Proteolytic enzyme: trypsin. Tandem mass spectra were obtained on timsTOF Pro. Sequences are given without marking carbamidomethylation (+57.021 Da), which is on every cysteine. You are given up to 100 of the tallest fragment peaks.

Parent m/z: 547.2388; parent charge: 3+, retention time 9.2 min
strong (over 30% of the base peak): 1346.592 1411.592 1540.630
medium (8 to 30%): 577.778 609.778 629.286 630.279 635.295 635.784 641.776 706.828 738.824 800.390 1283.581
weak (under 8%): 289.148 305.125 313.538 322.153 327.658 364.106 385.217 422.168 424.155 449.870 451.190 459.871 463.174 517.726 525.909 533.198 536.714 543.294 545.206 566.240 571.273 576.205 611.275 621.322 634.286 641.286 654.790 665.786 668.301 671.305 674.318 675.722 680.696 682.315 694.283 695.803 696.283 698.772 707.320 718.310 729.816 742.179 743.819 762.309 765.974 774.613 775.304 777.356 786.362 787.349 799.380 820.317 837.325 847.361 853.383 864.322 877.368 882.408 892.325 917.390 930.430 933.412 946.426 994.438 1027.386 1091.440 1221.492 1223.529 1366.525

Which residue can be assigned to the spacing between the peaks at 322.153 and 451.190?
The difference is 129.037, which corresponds to glutamate (E), residue mass 129.043.

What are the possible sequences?
VEEVRDAM(ox)ENEM(ox)R
Chance of being right: 99%

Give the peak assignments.
y2-NH3 (305.13); y2 (322.15); int(EVR) (385.22); y3 (451.19); y10-CH4SO++ (609.78); y5-CH4SO (630.28); y10++ (641.78); y5 (694.28); y12-NH3++ (762.31); b7 (799.38); b8 (946.43); y8 (1027.39); y11 (1411.59); y12 (1540.63)

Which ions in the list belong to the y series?
y2, y3, y5, y8, y10, y11 and y12.

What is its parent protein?
MICOS complex subunit MIC60 (IMMT, F1MXX0), residues 452 to 464.

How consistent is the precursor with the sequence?
The theoretical m/z is 547.2399, which gives an error of -1.9 ppm.

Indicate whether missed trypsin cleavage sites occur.
1 missed, following R5.